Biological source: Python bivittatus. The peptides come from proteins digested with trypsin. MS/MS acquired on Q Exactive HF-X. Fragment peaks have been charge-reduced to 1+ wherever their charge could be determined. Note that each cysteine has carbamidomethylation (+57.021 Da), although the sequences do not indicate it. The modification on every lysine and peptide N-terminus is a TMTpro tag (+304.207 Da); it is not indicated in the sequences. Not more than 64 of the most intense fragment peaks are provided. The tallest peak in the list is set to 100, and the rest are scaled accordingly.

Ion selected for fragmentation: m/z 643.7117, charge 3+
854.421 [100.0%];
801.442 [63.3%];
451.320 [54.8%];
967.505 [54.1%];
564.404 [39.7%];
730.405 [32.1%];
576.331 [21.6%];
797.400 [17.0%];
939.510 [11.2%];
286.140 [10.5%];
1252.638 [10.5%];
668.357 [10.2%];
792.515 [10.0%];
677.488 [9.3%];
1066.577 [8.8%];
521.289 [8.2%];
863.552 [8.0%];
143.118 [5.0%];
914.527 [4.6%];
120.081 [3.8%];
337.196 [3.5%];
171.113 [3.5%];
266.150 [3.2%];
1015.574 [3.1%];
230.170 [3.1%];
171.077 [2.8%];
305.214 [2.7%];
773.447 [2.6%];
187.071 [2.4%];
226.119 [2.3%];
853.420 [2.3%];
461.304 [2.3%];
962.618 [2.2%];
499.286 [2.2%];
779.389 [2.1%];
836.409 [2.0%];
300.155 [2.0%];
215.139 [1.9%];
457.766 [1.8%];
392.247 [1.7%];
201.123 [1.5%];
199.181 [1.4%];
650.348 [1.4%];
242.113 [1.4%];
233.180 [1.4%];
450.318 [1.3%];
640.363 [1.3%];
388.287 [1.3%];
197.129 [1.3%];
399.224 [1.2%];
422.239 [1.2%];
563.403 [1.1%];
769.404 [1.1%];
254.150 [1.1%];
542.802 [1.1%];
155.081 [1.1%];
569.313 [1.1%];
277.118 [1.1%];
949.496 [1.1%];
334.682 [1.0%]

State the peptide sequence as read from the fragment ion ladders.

A neutral mass of 1928.113 Da follows from the precursor at m/z 643.7117 with charge 3+.

Starting from water plus a proton (19.018), the y series reads from the C-terminus:
y1 451.320: +432.302 = K(+304.21)
y2 564.404: +113.084 = L/I
y3 677.488: +113.084 = L/I
y4 792.515: +115.027 = D
y5 863.552: +71.037 = A
y6 962.618: +99.066 = V
Last y ion to MH+: 966.50 = an unresolved gap

b series, read from the N-terminus, starting from a proton (1.007):
b1 392.247: +391.240 = S with the terminal +304.21
b2 521.289: +129.042 = possibly E
b3 668.357: +147.068 = F
b4 797.400: +129.043 = E
b5 854.421: +57.021 = G
b6 967.505: +113.084 = L/I
b7 1066.577: +99.072 = V
b ion 1252.638: +186.061 = tentatively W, or A + D, or E + G, order unknown
Subtract the last b ion from the whole peptide (MH+, less water): 658.47 = an unresolved gap

These steps get as far as S[gap 129.042]FEGLVADLLK, leaving the gaps open. L stands for leucine or isoleucine, which have the same mass.

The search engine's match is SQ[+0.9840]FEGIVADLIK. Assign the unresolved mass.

129.042: Q[+0.9840], 129.043 by calculation
Calculated mass 1928.112 Da; observed 1928.113 Da.

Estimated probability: 99%
Identified fragments:
ion	m/z
y_1	451.32
y_2	564.40
y_3	677.49
y_4	792.52
y_5	863.55
y_6	962.62
b_1	392.25
b_2	521.29
b_3	668.36
b_4	797.40
b_5	854.42
b_6	967.51
b_7	1066.58
b_9	1252.64
b_3-H2O	650.35
b_4-H2O	779.39
b_5-H2O	836.41
b_6-H2O	949.50
a_3	640.36
a_4	769.40
a_6	939.51
internal GI-CO	143.12
internal GI	171.11
internal EG	187.07
internal Q[+0.9840]F	277.12
internal VAD	286.14
internal EGI	300.16
internal EGIV	399.22
immonium F	120.08
whole tag	305.21